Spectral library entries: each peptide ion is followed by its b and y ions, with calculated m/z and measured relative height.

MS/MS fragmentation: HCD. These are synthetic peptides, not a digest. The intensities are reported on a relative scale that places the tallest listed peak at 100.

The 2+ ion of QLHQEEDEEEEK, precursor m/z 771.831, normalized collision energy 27
[147.113,6] = y1
[242.150,2] = b2
[276.155,11] = y2
[379.209,14] = b3
[405.198,5] = y3
[507.267,5] = b4
[534.241,5] = y4
[582.731,2] = y9^2+
[651.260,100] = y10^2+
[663.283,10] = y5
[707.802,7] = y11^2+
[778.310,5] = y6
[880.380,4] = b7
[907.353,9] = y7
[1036.395,18] = y8
[1138.465,2] = b9
[1164.454,24] = y9
[1267.507,5] = b10
[1301.513,18] = y10
[1396.550,5] = b11

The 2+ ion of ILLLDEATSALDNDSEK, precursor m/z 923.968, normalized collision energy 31
[147.113,14] = y1
[227.175,100] = b2
[340.259,43] = b3
[363.187,13] = y3
[478.214,9] = y4
[568.370,6] = b5
[592.257,22] = y5
[707.284,26] = y6
[820.368,24] = y7
[891.405,36] = y8
[978.437,43] = y9
[1079.485,44] = y10
[1150.522,33] = y11
[1279.565,25] = y12
[1394.592,51] = y13
[1507.676,28] = y14
[1620.760,9] = y15

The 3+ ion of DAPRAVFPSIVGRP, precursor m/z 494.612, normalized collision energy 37
[116.071,8] = y1
[187.071,8] = b2
[214.634,2] = y4^2+
[256.135,3] = b5^2+
[271.176,2] = y5^2+
[272.172,4] = y2
[305.669,2] = b6^2+
[329.193,49] = y3
[363.219,15] = y7^2+
[379.203,2] = b7^2+
[428.262,100] = y4
[440.225,8] = b4
[511.262,21] = b5
[541.346,48] = y5
[599.856,3] = y11^2+
[610.331,68] = b6
[628.378,81] = y6
[648.383,13] = y12^2+
[725.430,48] = y7
[757.399,63] = b7
[872.499,2] = y8
[941.484,11] = b9
[1054.568,2] = b10

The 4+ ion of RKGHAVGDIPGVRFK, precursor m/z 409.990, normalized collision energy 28
[147.113,12] = y1
[240.146,7] = b4^2+
[274.484,2] = b8^3+
[275.664,11] = b5^2+
[294.181,2] = y2
[325.198,12] = b6^2+
[342.225,1] = b3
[352.216,51] = y6^2+
[353.709,3] = b7^2+
[408.758,4] = y7^2+
[411.222,100] = b8^2+
[448.593,1] = b13^3+
[450.282,4] = y3
[467.764,29] = b9^2+
[479.284,5] = b4
[494.782,4] = y9^2+
[544.317,2] = y10^2+
[544.802,3] = b11^2+
[549.351,5] = y4
[550.321,3] = b5
[606.372,29] = y5
[703.425,32] = y6
[821.438,5] = b8

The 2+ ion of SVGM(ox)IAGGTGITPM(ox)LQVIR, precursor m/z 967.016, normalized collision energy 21
[175.119,36] = y1
[244.129,3] = b3
[288.203,13] = y2
[387.271,13] = y3
[391.165,21] = b4
[504.249,28] = b5
[515.330,12] = y4
[575.286,32] = b6
[628.414,5] = y5
[632.307,11] = b7
[689.329,10] = b8
[771.937,5] = y15^2+
[790.376,23] = b9
[845.455,5] = y16^2+
[847.398,9] = b10
[872.502,100] = y7
[873.966,48] = y17^2+
[960.482,40] = b11
[973.550,95] = y8
[1061.530,41] = b12
[1086.634,16] = y9
[1143.655,44] = y10
[1244.703,21] = y11
[1301.725,22] = y12
[1358.746,65] = y13
[1418.702,5] = b15
[1429.783,48] = y14
[1542.867,9] = y15
[1546.760,6] = b16
[1645.829,3] = b17
[1758.913,13] = b18

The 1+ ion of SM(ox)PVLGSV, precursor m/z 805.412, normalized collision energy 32
[118.086,3] = y1
[205.118,11] = y2
[235.075,100] = b2
[332.127,12] = b3
[375.224,21] = y4
[431.196,83] = b4
[544.280,16] = b5
[571.345,95] = y6
[601.301,7] = b6
[688.333,5] = b7

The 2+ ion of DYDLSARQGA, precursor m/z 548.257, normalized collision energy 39
[147.076,4] = y2
[275.135,7] = y3
[279.098,51] = b2
[394.124,39] = b3
[431.236,13] = y4
[502.273,29] = y5
[589.305,100] = y6
[702.389,54] = y7
[817.416,62] = y8
[821.379,2] = b7

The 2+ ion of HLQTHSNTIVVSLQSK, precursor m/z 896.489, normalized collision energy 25
[234.145,29] = y2
[251.150,100] = b2
[362.203,44] = y3
[379.209,32] = b3
[475.287,29] = y4
[480.257,32] = b4
[516.765,20] = b9^2+
[562.320,100] = y5
[566.299,29] = b10^2+
[615.833,15] = b11^2+
[617.315,39] = b5
[659.349,39] = b12^2+
[661.388,59] = y6
[707.388,17] = y13^2+
[760.456,61] = y7
[771.418,95] = y14^2+
[779.920,76] = b14^2+
[823.436,37] = b15^2+
[827.960,90] = y15^2+
[919.438,17] = b8
[1032.522,51] = b9
[1088.631,24] = y10
[1131.591,54] = b10
[1175.663,49] = y11
[1230.659,85] = b11
[1312.722,29] = y12
[1317.691,22] = b12
[1413.770,76] = y13
[1430.775,20] = b13
[1541.828,80] = y14
[1558.834,15] = b14

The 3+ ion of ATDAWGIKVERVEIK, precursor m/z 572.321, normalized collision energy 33
[147.113,39] = y1
[173.092,32] = b2
[260.197,34] = y2
[288.119,34] = b3
[359.156,13] = b4
[389.239,2] = y3
[488.308,2] = y4
[500.811,12] = y8^2+
[545.235,2] = b5
[557.353,8] = y9^2+
[585.864,66] = y10^2+
[614.328,2] = b11^2+
[644.409,6] = y5
[678.904,67] = y11^2+
[714.422,52] = y12^2+
[728.383,9] = b13^2+
[771.936,100] = y13^2+
[773.452,14] = y6
[822.459,28] = y14^2+
[872.520,19] = y7
[1000.615,18] = y8
[1113.699,2] = y9
[1170.720,9] = y10